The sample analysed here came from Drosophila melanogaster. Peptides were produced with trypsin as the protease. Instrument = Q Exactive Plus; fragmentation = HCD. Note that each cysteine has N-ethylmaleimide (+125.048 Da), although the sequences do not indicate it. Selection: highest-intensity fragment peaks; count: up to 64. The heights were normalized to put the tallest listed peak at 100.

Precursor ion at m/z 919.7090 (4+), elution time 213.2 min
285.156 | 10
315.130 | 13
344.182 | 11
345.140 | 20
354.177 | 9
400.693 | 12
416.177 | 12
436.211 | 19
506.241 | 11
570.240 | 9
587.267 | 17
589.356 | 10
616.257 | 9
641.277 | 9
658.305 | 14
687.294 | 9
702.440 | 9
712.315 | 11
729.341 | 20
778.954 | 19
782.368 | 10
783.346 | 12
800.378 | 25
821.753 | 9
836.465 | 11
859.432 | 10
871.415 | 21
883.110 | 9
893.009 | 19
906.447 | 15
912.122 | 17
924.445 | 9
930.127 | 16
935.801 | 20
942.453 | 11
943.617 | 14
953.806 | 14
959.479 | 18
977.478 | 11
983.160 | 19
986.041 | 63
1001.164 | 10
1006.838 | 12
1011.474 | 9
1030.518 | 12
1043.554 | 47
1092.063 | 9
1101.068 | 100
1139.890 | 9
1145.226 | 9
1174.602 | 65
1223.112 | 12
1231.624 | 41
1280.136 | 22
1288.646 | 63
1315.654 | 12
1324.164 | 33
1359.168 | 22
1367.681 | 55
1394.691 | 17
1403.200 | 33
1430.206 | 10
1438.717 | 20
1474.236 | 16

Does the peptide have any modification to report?
No, none.

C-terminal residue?
K, lysine.

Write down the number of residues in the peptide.
34 residues long.

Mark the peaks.
285.156 AAAA internal | 315.130 NEA internal | 344.182 b3 | 345.140 ETN internal | 416.177 TNEA internal | 570.240 b5-NH3 | 587.267 b5 | 589.356 y5 | 641.277 b6-NH3 | 658.305 b6 | 702.440 y6 | 712.315 b7-NH3 | 729.341 b7 | 778.954 y13^2+ | 782.368 b8-H2O | 783.346 b8-NH3 | 800.378 b8 | 836.465 y14^2+ | 859.432 y22^3+ | 871.415 b9 | 883.110 y23^3+ | 893.009 y15^2+ | 912.122 y24^3+ | 924.445 b10-H2O | 935.801 y25^3+ | 942.453 b10 | 943.617 y8 | 959.479 y26^3+ | 983.160 y27^3+ | 986.041 y17^2+ | 1006.838 y28^3+ | 1011.474 b11-H2O | 1030.518 y29^3+ | 1043.554 y18^2+ | 1092.063 y19-H2O^2+ | 1101.068 y19^2+ | 1145.226 y32^3+ | 1174.602 y20^2+ | 1223.112 y21-NH3^2+ | 1231.624 y21^2+ | 1280.136 y22-NH3^2+ | 1288.646 y22^2+ | 1315.654 y23-NH3^2+ | 1324.164 y23^2+ | 1359.168 y24-NH3^2+ | 1367.681 y24^2+ | 1394.691 y25-NH3^2+ | 1403.200 y25^2+ | 1430.206 y26-NH3^2+ | 1438.717 y26^2+ | 1474.236 y27^2+

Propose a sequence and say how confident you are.
IETNEAAAAASANNFDDGELDQDRVDKIISELLK (prob. 0.99)

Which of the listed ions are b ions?
b3, b5, b6, b7, b8, b9 and b10.

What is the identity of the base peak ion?
m/z 1101.068: y19^2+, the last 19 residues (DDGELDQDRVDKIISELLK), charge 2+.

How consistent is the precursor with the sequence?
Compared with the calculated m/z (919.7051), the error amounts to +4.3 ppm.